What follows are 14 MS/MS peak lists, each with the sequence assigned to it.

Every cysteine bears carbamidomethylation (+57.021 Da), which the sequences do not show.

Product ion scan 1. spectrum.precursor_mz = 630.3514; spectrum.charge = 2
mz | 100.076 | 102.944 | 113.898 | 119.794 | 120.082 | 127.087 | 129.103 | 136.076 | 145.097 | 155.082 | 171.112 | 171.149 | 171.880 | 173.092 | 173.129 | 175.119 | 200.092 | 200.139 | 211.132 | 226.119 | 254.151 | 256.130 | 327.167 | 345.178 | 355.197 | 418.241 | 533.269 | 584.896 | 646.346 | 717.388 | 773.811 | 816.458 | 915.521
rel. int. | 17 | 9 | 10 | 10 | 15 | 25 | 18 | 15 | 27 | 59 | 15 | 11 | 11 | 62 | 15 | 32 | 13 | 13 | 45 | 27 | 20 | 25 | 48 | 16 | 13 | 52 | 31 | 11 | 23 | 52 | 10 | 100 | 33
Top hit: ATATVVAIDAATR (prob. 0.99)
Calculated monoisotopic mass: 1258.6881 Da; Error: +0.1 ppm; Bonds covered: 8 of 12; Precursor neutral mass: 1258.688 Da
Peak identities:
ion	m/z
y8	816.46
b2	173.09
b2-H2O	155.08
y7	717.39
y4	418.24
b4-H2O	327.17
y9	915.52
y1	175.12
y5	533.27
a2	145.10
b3-H2O	226.12
y6	646.35
b4	345.18
int(VA)	171.11

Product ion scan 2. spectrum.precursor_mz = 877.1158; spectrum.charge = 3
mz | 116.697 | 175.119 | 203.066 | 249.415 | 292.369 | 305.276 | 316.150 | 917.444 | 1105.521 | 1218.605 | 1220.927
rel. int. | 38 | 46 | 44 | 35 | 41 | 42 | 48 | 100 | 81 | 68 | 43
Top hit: SDIPQVM[Oxidation]NGLGVAIISTPQGLMTDR (prob. 0.90)
Calculated monoisotopic mass: 2628.3251 Da; Error: +0.2 ppm; Bonds covered: 6 of 24; Precursor neutral mass: 2628.326 Da
Peak identities:
ion	m/z
y8	917.44
y10	1105.52
y11	1218.61
b3	316.15
y1	175.12
b2	203.07

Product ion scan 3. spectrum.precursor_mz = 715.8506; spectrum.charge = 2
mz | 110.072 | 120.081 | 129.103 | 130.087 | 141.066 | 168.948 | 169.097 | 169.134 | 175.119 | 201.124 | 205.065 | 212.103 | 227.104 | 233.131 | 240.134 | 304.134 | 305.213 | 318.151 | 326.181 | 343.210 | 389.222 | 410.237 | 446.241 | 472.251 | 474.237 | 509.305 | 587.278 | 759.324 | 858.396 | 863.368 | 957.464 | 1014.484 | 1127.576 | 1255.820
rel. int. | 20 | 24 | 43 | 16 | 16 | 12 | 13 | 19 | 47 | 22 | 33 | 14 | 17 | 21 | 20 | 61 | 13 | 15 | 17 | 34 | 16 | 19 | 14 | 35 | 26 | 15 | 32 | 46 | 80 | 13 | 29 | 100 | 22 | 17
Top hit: VGM[Oxidation]LGVVGDDEPAR (prob. 0.99)
Calculated monoisotopic mass: 1429.6871 Da; Error: -0.3 ppm; Bonds covered: 9 of 13; Precursor neutral mass: 1429.687 Da
Peak identities:
ion	m/z
y10	1014.48
y8	858.40
b3	304.13
y1	175.12
y7	759.32
a2	129.10
y4	472.25
y3	343.21
int(GM[Oxidation])	205.07
y5	587.28
y9	957.46
b5	474.24
y11	1127.58
b3-CH4SO	240.13
b5-CH4SO	410.24
int(EP)	227.10
y3-NH3	326.18
b6-CH4SO	509.31
int(GM[Oxidation]L)	318.15
a5	446.24
int(PA)	169.10

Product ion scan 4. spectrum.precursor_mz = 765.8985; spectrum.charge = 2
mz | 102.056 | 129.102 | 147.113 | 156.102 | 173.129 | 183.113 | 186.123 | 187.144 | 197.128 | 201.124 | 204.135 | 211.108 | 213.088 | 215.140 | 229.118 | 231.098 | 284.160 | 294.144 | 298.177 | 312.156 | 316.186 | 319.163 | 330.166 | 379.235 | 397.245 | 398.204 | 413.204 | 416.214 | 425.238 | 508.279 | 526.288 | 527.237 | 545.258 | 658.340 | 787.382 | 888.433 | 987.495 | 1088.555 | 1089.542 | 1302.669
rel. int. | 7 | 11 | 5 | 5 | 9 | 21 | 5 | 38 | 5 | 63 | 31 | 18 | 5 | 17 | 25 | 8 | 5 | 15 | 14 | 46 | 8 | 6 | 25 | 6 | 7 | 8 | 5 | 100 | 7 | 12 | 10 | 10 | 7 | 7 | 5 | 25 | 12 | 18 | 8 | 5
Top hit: EVTITVTELEPDGK (prob. 0.99)
Calculated monoisotopic mass: 1529.7825 Da; Error: -0.0 ppm; Bonds covered: 12 of 13; Precursor neutral mass: 1529.782 Da
Peak identities:
ion	m/z
y4	416.21
a2	201.12
b3-H2O	312.16
int(TI-CO)	187.14
y2	204.14
b3	330.17
y8	888.43
b2	229.12
y10	1088.56
b2-H2O	211.11
int(TI)	215.14
int(TIT-H2O)	298.18
y9	987.50
y1-H2O	129.10
b5-H2O	526.29
int(TIT)	316.19
int(TE)	231.10
y4-H2O	398.20
y6	658.34
a1	102.06
b4-H2O	425.24
y5	545.26
y3	319.16
int(PD)	213.09
y1	147.11
y2-H2O	186.12
y7	787.38
int(TI-H2O)	197.13
y12	1302.67

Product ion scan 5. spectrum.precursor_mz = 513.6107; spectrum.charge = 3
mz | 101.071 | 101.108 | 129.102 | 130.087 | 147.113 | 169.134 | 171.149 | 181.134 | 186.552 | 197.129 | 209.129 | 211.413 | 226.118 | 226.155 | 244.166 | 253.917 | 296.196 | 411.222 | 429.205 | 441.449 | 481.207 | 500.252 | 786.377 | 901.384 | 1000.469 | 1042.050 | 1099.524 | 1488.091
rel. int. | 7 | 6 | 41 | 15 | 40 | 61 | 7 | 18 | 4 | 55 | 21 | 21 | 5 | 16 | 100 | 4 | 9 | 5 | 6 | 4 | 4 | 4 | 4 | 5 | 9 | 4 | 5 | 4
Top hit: VPVVDGTQAANKDPK (prob. 0.90)
Calculated monoisotopic mass: 1537.8100 Da; Error: +0.2 ppm; Bonds covered: 4 of 14; Precursor neutral mass: 1537.810 Da
Peak identities:
ion	m/z
y2	244.17
a2	169.13
b2	197.13
y1-H2O	129.10
y1	147.11
y2-H2O	226.16
y1-NH3	130.09
b3	296.20
Imm-Q	101.07
Imm-K	101.11
int(PVVD)	411.22

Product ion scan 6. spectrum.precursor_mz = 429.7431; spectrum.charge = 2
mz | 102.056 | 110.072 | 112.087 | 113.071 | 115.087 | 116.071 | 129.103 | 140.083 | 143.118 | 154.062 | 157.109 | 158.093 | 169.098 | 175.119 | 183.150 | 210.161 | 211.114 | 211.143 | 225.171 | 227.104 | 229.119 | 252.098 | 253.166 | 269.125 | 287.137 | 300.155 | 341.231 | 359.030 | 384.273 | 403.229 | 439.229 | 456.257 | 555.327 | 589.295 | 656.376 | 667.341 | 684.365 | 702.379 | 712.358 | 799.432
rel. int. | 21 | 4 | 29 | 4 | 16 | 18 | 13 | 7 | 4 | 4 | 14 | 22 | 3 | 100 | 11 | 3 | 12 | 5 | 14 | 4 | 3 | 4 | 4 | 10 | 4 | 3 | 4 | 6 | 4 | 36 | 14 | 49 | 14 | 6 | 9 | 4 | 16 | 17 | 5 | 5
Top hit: RLADVER (prob. 0.99)
Calculated monoisotopic mass: 857.4719 Da; Error: -0.3 ppm; Bonds covered: 6 of 6; Precursor neutral mass: 857.472 Da
Peak identities:
ion	m/z
y1	175.12
b4	456.26
y3	403.23
Imm-R-NH3	112.09
y1-NH3	158.09
Imm-E	102.06
y6	702.38
b6	684.37
b4-NH3	439.23
y1-H2O	157.11
b5	555.33
a6	656.38
y5	589.30
b2-NH3	253.17
y2-NH3	287.14
b6-NH3	667.34
b3	341.23
int(VE)	229.12
int(LAD)	300.16

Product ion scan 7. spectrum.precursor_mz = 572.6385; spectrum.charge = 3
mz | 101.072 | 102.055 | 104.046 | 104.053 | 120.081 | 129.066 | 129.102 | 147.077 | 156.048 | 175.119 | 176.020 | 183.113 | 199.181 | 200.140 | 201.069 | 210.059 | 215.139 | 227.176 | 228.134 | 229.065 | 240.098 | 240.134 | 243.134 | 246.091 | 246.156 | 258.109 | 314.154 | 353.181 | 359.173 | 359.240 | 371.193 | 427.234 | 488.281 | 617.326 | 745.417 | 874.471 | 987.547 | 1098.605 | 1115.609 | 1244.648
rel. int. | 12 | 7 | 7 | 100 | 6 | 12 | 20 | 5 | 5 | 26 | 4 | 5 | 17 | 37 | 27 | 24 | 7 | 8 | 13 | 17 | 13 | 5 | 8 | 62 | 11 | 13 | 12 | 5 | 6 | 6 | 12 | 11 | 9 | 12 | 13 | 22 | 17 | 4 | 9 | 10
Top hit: MNIIEQIEKEEIAR (prob. 0.99)
Calculated monoisotopic mass: 1714.8924 Da; Error: +0.8 ppm; Bonds covered: 12 of 13; Precursor neutral mass: 1714.894 Da
Peak identities:
ion	m/z
Imm-M	104.05
b2	246.09
int(NI-CO)	200.14
y1	175.12
y7	874.47
b2-NH3	229.07
y8	987.55
int(II-CO)	199.18
y6	745.42
int(NI)	228.13
int(EQ)	258.11
int(EQ-H2O)	240.10
y5	617.33
Imm-Q	101.07
int(IEQ)	371.19
y2	246.16
y10	1244.65
y9	1115.61
y4	488.28
int(II)	227.18
int(IE)	243.13
int(IE-CO)	215.14
Imm-E	102.06
b3	359.17
y3	359.24
int(IEQ-H2O)	353.18

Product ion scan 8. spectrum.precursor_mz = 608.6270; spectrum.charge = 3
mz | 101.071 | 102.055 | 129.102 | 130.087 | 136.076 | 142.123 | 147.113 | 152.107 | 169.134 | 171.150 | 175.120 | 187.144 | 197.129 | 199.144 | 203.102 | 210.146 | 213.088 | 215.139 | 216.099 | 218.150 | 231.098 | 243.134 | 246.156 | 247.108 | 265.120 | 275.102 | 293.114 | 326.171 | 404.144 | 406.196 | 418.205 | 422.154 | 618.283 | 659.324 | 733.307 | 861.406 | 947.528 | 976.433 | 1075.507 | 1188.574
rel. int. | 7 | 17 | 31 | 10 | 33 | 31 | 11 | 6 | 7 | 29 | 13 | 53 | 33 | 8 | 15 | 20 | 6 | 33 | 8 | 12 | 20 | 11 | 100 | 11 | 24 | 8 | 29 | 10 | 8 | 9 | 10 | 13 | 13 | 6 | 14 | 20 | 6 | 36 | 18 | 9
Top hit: ITEYELVDKDAEGDAR (prob. 0.99)
Calculated monoisotopic mass: 1822.8585 Da; Error: +0.4 ppm; Bonds covered: 11 of 15; Precursor neutral mass: 1822.859 Da
Peak identities:
ion	m/z
y2	246.16
a2	187.14
y9	976.43
Imm-Y	136.08
b2	215.14
b2-H2O	197.13
int(EY)	293.11
y5-H2O++	265.12
int(TE)	231.10
y8	861.41
y10	1075.51
Imm-E	102.06
int(TE-CO)	203.10
y7	733.31
y6	618.28
int(EYE)	422.15
y1	175.12
int(EL)	243.13
y4	418.21
b3-H2O	326.17
int(YEL)	406.20
y11	1188.57
int(EYE-H2O)	404.14
int(EY-H2O)	275.10
int(TE-H2O)	213.09
y12++	659.32

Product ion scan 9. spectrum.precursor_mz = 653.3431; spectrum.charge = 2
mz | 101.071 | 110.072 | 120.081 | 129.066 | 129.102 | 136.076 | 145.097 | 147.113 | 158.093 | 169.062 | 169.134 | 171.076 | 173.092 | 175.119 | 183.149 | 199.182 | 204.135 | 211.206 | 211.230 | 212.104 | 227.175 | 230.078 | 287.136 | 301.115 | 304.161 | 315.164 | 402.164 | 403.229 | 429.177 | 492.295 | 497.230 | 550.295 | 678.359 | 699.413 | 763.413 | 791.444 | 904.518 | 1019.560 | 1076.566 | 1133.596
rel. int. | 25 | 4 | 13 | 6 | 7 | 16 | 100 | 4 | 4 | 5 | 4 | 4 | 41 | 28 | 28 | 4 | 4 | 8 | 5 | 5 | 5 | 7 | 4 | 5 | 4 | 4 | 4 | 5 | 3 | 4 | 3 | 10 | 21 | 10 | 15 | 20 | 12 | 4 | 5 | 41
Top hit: TAGGDLLQFVER (prob. 0.99)
Calculated monoisotopic mass: 1304.6725 Da; Error: -0.6 ppm; Bonds covered: 10 of 11; Precursor neutral mass: 1304.672 Da
Peak identities:
ion	m/z
a2	145.10
b2	173.09
y10	1133.60
y1	175.12
Imm-Q	101.07
y5	678.36
y6	791.44
Imm-F	120.08
y7	904.52
y4	550.30
int(GGD)	230.08
int(AG)	129.07
int(AGGD)	301.12
y9	1076.57
int(LL)	227.18
b3-H2O	212.10
y3	403.23
int(LL-CO)	199.18
y2	304.16
y8	1019.56
b4	287.14
y1-NH3	158.09
b5	402.16
b6-H2O	497.23

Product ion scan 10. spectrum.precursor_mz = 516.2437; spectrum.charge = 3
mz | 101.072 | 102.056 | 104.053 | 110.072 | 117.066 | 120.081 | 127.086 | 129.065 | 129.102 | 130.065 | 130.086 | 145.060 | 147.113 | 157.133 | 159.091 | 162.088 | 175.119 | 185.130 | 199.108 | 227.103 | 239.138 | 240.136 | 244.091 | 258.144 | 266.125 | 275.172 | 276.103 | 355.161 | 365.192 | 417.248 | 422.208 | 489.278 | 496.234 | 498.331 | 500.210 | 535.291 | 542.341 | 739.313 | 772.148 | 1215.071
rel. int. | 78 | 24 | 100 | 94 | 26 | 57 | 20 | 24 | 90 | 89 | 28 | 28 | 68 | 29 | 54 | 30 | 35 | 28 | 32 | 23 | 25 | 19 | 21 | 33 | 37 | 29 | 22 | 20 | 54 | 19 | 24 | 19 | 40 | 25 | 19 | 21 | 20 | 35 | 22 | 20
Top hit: HQVMQDAMAIM[Oxidation]QK (prob. 0.99)
Calculated monoisotopic mass: 1545.7102 Da; Error: -0.6 ppm; Bonds covered: 8 of 12; Precursor neutral mass: 1545.709 Da
Peak identities:
ion	m/z
Imm-M	104.05
Imm-H	110.07
y1-H2O	129.10
Imm-Q	101.07
y1	147.11
b3	365.19
b4	496.23
b2	266.13
b6	739.31
y2-NH3	258.14
y2	275.17
y1-NH3	130.09
y3	422.21
y4	535.29

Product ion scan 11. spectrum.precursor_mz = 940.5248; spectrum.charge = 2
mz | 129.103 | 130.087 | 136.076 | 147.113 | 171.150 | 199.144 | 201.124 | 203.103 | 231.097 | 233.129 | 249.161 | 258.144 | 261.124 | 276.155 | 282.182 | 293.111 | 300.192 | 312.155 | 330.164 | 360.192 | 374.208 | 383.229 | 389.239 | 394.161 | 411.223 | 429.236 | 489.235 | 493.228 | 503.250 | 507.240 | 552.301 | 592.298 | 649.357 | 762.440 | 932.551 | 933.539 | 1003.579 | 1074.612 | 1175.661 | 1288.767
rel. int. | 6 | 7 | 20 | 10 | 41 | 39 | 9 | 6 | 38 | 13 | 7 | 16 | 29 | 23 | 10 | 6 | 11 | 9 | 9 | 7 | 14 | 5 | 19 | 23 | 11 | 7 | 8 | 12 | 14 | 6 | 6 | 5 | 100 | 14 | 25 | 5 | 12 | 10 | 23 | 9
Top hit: VVTEYLTAAGLLPYLEK (prob. 0.99)
Calculated monoisotopic mass: 1879.0343 Da; Error: +0.4 ppm; Bonds covered: 14 of 16; Precursor neutral mass: 1879.035 Da
Peak identities:
ion	m/z
y5	649.36
a2	171.15
b2	199.14
int(TE)	231.10
int(PY)	261.12
y8	932.55
y2	276.16
y11	1175.66
int(TEY)	394.16
Imm-Y	136.08
y3	389.24
y2-H2O	258.14
y6	762.44
int(LPY)	374.21
int(PYLE)	503.25
int(PY-CO)	233.13
int(VTEY)	493.23
y9	1003.58
b3	300.19
b4-H2O	411.22
y10	1074.61
b3-H2O	282.18
y1	147.11
int(VTE-H2O)	312.16
int(VTE)	330.16
y12	1288.77
int(VT)	201.12
b4	429.24
y1-NH3	130.09
int(EY)	293.11
int(TE-CO)	203.10
y1-H2O	129.10
y4	552.30
b5	592.30

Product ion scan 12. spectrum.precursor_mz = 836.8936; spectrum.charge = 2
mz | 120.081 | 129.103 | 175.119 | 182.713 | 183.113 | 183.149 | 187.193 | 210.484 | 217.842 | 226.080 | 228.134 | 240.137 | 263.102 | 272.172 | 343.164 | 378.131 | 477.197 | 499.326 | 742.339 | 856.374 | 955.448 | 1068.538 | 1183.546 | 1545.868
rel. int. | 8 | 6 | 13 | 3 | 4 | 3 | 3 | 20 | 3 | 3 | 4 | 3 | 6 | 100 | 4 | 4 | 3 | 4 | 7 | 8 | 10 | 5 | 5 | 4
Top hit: AGVDFDLVNPEEDPR (prob. 0.99)
Calculated monoisotopic mass: 1671.7740 Da; Error: -0.8 ppm; Bonds covered: 9 of 14; Precursor neutral mass: 1671.773 Da
Peak identities:
ion	m/z
y2	272.17
y1	175.12
y8	955.45
Imm-F	120.08
y7	856.37
y6	742.34
int(DF)	263.10
y10	1183.55
y9	1068.54
b3	228.13
int(DFD)	378.13
b4	343.16
int(VDFD)	477.20

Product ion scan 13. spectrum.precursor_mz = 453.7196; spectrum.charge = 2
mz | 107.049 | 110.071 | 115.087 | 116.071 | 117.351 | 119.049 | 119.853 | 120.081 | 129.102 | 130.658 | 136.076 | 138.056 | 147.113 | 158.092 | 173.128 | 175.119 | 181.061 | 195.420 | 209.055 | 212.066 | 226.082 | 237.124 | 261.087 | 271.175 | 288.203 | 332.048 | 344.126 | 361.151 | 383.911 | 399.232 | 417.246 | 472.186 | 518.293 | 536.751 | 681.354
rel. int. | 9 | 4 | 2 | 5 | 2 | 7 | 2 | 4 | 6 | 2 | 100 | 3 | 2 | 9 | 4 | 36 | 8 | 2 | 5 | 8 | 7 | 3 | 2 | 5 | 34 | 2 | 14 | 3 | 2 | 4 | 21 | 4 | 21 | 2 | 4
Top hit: [Gln->pyro-Glu]-QNYTELR (prob. 0.99)
Calculated monoisotopic mass: 905.4243 Da; Error: +0.4 ppm; Bonds covered: 5 of 6; Precursor neutral mass: 905.425 Da
Peak identities:
ion	m/z
Imm-Y	136.08
y1	175.12
y2	288.20
y4	518.29
y3	417.25
y1-NH3	158.09
b2	226.08
y2-NH3	271.18
b2-NH3	209.06
y5	681.35
y3-H2O	399.23
b4-H2O	472.19
a3	361.15

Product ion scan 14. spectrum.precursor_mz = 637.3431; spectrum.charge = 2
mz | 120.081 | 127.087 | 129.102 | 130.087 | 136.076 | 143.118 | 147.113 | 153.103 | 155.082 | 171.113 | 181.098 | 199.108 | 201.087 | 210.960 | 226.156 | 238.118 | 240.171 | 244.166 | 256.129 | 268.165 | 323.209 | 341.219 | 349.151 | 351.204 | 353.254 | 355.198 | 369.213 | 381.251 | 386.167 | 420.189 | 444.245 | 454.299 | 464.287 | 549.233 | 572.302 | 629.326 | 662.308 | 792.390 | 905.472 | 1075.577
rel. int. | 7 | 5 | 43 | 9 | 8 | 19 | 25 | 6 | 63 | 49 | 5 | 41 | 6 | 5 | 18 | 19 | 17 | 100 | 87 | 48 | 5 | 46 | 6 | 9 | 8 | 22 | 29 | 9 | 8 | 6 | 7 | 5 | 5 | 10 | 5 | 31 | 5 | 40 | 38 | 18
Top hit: TPGIIYGGAAEPK (prob. 0.99)
Calculated monoisotopic mass: 1272.6714 Da; Error: +0.2 ppm; Bonds covered: 9 of 12; Precursor neutral mass: 1272.672 Da
Peak identities:
ion	m/z
y2	244.17
b3	256.13
int(PG)	155.08
a2	171.11
int(PGI)	268.17
a4	341.22
y1-H2O	129.10
b2	199.11
y8	792.39
y9	905.47
y7	629.33
b4	369.21
y1	147.11
y3-H2O	355.20
b3-H2O	238.12
y2-H2O	226.16
y11	1075.58
b4-H2O	351.20
y1-NH3	130.09
int(PGII)	381.25
Imm-Y	136.08
y4	444.25
int(YGGA)	349.15
int(AE)	201.09
int(PG-CO)	127.09
y6	572.30
b2-H2O	181.10
b5-H2O	464.29

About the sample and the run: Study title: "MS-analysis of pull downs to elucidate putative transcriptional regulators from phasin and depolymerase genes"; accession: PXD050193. The sample comes from Cupriavidus necator H16. Digestion of the proteins employed trypsin. Which instrument? Q Exactive HF. These are deconvoluted peaks, so an ion of higher charge, the precursor included, can appear at its 1+ m/z.